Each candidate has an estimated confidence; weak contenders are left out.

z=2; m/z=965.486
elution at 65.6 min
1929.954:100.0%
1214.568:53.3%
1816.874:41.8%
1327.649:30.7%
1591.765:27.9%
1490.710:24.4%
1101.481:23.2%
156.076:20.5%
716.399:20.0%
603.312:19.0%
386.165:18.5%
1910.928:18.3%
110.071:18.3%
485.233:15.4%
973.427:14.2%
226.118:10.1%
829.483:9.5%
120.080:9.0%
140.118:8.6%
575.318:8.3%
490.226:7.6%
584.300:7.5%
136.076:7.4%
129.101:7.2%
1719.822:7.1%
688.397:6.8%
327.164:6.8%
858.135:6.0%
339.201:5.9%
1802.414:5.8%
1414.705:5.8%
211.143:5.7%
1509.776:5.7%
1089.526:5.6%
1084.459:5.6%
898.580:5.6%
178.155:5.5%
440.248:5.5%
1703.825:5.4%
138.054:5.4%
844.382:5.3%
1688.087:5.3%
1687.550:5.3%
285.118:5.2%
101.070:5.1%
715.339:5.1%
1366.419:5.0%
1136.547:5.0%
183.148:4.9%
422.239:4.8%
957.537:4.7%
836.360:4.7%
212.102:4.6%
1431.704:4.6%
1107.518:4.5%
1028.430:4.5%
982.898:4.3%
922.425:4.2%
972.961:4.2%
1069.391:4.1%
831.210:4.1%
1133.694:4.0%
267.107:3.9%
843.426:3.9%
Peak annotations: 156.076: y1 | 285.118: y2 | 386.165: y3 | 485.233: y4 | 584.300: y5 | 715.339: y6 | 844.382: y7 | 973.427: y8 | 1101.481: y9 | 1214.568: y10 | 1327.649: y11 | 1490.710: y12 | 1591.765: y13 | 1719.822: y14 | 1816.874: y15 | 211.143: b2 | 339.201: b3 | 440.248: b4 | 603.312: b5 | 716.399: b6 | 829.483: b7 | 957.537: b8 | 267.107: y2-H2O | 1084.459: y9-NH3 | 422.239: b4-H2O | 183.148: a2 | 575.318: a5 | 688.397: a6 | 1929.954: parent | 226.118: PQ internal | 327.164: PQT internal | 490.226: PQTY internal | 101.070: Q immonium | 110.071: H immonium | 136.076: Y immonium
ID: LPQTYIIQEEMVVTEH
Posterior probability: 99%
Modifications: none | Bond coverage: 15 of 15 | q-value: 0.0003 | Protein match: Integral membrane protein 2C (ITM2C, A2VDN0)

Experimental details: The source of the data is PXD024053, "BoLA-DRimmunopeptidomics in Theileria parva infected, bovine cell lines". Sample species: Bos taurus. The peptides were analyzed without enzymatic digestion.